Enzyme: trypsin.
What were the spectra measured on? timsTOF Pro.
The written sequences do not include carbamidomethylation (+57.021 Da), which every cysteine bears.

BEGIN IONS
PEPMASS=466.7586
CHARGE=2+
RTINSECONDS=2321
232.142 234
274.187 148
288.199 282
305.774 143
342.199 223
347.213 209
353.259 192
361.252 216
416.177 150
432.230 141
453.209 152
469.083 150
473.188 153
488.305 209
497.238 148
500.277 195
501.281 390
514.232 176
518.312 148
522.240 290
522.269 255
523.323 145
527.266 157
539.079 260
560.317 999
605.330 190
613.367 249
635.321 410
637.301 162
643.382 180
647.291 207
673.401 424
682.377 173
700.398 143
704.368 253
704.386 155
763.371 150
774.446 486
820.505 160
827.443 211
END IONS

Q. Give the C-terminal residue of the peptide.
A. Arginine (R).

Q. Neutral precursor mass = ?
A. In daltons, 931.503, from (m/z − 1.00728) × 2.

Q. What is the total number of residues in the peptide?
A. It contains 9 residues.

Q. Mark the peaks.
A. 288.199: y2 | 560.317: y5 | 673.401: y6 | 774.446: y7

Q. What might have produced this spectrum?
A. TGTINASLR, 99%

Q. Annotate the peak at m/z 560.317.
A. It is y5 at m/z 560.317: the last 5 residues (NASLR), charge 1+.